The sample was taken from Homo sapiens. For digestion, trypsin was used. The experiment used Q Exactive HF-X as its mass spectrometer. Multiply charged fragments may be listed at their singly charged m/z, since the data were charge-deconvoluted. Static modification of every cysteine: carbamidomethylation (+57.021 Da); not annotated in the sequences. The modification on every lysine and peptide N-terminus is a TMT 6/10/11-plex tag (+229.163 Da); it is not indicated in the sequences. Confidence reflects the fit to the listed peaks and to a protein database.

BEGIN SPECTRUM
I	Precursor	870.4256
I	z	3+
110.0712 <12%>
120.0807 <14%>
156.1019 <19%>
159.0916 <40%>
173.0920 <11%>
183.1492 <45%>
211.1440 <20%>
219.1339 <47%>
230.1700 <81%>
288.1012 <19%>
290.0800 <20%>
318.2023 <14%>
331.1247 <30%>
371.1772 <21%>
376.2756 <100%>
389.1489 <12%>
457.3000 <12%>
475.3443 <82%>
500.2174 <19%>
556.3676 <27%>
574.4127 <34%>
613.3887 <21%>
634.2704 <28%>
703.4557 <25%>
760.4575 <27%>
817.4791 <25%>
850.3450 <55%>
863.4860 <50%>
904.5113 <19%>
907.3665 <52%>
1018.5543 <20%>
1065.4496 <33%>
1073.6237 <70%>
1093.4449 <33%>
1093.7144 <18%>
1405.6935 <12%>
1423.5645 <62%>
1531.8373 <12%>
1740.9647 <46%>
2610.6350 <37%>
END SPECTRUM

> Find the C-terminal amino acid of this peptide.
Lysine, K.

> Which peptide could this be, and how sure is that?
1. ECDTDGWTNDIPICEVVK: 99%

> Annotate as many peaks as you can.
y1 at 376.2756; y2 at 475.3443; cleaved tag at 230.1700; y7 at 1073.6237; b10 at 1423.5645; b5 at 850.3450; b6 at 907.3665; y5 at 863.4860; int(IP-28) at 183.1492; imm. W at 159.0916; y3 at 574.4127; a7 at 1065.4496; b7 at 1093.4449; int(TND) at 331.1247; b3 at 634.2704; y4 at 703.4557; int(PIC) at 371.1772; int(CE) at 290.0800; int(IP) at 211.1440; int(PICE) at 500.2174; int(CEV) at 389.1489

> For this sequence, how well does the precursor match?
Theoretical m/z 870.4258; mass error -0.2 ppm.

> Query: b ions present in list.
b3, b5, b6, b7 and b10.